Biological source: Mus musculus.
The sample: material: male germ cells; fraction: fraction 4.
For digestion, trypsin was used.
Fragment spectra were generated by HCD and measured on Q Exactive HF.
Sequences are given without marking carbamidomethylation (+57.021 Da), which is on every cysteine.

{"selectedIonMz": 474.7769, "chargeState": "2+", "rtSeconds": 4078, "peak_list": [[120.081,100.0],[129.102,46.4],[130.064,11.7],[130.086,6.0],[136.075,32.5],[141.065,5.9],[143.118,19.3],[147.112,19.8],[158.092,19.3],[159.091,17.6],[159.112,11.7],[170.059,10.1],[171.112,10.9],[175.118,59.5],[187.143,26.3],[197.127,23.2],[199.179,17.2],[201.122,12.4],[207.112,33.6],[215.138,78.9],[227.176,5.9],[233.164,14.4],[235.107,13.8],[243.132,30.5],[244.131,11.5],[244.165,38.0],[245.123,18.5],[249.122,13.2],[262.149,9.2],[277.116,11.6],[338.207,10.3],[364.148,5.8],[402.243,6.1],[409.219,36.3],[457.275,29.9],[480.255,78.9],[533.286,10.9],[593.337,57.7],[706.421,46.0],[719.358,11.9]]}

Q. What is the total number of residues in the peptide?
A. A total of 8 residues.

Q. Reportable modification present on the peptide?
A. No, none.

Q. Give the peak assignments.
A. 175.118 [y1]; 262.149 [y2]; 409.219 [y3]; 480.255 [y4]; 593.337 [y5]; 706.421 [y6]; 243.132 [b2]; 158.092 [y1-NH3]; 245.123 [y2-NH3]; 338.207 [b3-H2O]; 215.138 [a2]; 199.179 [int LL-CO]; 207.112 [int FS-CO]; 227.176 [int LL]; 235.107 [int FS]; 120.081 [Imm-F]

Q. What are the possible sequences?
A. ELLLAFSR (prob. 0.99)

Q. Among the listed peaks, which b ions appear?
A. b2.